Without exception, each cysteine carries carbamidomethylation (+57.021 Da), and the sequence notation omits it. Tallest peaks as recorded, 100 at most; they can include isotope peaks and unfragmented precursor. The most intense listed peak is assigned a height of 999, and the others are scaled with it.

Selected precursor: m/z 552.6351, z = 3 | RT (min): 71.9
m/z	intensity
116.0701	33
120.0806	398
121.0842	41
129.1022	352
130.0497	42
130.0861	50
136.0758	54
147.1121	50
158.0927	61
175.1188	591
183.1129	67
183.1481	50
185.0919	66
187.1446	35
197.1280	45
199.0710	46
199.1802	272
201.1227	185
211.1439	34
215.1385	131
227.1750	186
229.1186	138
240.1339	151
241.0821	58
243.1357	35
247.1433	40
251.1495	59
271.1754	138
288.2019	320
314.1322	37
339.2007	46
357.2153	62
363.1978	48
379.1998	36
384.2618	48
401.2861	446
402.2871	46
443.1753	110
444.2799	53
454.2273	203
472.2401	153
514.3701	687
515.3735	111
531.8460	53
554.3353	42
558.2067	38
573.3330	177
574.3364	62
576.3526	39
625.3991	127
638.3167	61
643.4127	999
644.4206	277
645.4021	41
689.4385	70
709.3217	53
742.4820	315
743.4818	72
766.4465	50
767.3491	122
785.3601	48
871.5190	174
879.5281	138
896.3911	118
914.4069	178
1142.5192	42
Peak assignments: y1 = 175.1188; y2 = 288.2019; y3 = 401.2861; y4 = 514.3701; y5 = 643.4127; y6 = 742.4820; y7 = 871.5190; b3 = 357.2153; b4 = 472.2401; b7 = 785.3601; b8 = 914.4069; b10 = 1142.5192; y1-NH3 = 158.0927; y2-NH3 = 271.1754; y3-NH3 = 384.2618; y5-H2O = 625.3991; b2-H2O = 240.1339; b3-H2O = 339.2007; b4-H2O = 454.2273; b6-H2O = 638.3167; b7-H2O = 767.3491; b8-H2O = 896.3911; int PS = 185.0919; int IL-CO = 199.1802; int EV-CO = 201.1227; int EI-CO = 215.1385; int IL = 227.1750; int EV = 229.1186; int EI = 243.1357; int PSE = 314.1322; int PSEE = 443.1753; y3+i = 402.2871; y4+i = 515.3735; y5+i = 644.4206; y6+i = 743.4818
Top candidate: EKVDPSEEVEILLR
Match confidence: confident, 99%
Lower-ranked matches: -
Elemental formula: C72H122N18O26
Calculated mass: 1654.8778 Da
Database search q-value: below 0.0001
From protein: Ribosomal protein S6 kinase (DPMN_046043, A0A9D4I1X2)
Location: 450-463
Protein's organism: Dreissena polymorpha

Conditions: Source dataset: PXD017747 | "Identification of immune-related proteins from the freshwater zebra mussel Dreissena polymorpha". Species of origin: Dreissena polymorpha. Protein digestion was performed with trypsin. The mass spectrometer was Q Exactive HF.